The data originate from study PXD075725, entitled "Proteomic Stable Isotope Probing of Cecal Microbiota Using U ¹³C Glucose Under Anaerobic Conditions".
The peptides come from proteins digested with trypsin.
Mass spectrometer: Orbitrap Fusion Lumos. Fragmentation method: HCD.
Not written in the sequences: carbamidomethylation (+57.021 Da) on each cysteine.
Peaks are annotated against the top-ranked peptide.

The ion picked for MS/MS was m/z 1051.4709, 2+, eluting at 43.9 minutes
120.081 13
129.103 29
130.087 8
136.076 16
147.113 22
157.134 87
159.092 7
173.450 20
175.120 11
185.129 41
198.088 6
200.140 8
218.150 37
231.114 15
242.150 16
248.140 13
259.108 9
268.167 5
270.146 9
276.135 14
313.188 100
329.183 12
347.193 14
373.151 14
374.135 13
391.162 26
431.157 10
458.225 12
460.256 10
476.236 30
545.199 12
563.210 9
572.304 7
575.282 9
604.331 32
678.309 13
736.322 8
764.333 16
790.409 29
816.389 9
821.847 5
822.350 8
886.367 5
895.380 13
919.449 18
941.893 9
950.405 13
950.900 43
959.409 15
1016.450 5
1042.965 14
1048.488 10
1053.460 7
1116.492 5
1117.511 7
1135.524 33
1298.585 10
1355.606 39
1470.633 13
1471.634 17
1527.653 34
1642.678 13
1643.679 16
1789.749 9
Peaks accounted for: 147.11 is y1 +K; 218.15 is y2 +A; 347.19 is y3 +E; 476.24 is y4 +E; 604.33 is y5 +K; 790.41 is y6 +W; 919.45 is y7 +E; 1048.49 is y8 +E; 1135.52 is y9 +S; 1298.59 is y10 +Y; 1355.61 is y11 +G; 678.31 is y11^2; 1470.63 is y12 +N(deam); 1527.65 is y13 +G; 764.33 is y13^2; 1642.68 is y14 +D; 821.85 is y14^2; 1789.75 is y15 +F; 895.38 is y15^2; 959.41 is y16^2 +Q; 185.13 is b2 +AI; 313.19 is b3 +Q; 460.26 is b4 +F; 575.28 is b5 +D; 129.10 is y1-H2O; 130.09 is y1-NH3; 200.14 is y2-H2O; 329.18 is y3-H2O; 458.23 is y4-H2O; 1117.51 is y9-H2O; 886.37 is y15-H2O^2; 950.90 is y16-NH3^2; 157.13 is a2; 1042.97 is precursor-NH3^2; 242.15 is int IQ; 248.14 is int QF-CO; 276.14 is int QF; 391.16 is int QFD; 120.08 is imm. F; 136.08 is imm. Y; 159.09 is imm. W; 822.35 is y14^2 M+1; 1471.63 is y12 M+1; 1643.68 is y14 M+1
Match: AIQFDGN(deam)GYSEEWKEEAK
Match confidence: 99%
Molecular formula: C93H132N22O34 | Calculated monoisotopic mass: 2100.9276 Da | Mass error: -0.2 ppm | Explained intensity: 83% | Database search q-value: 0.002 | Order not fixed by the main ion series: A1-I2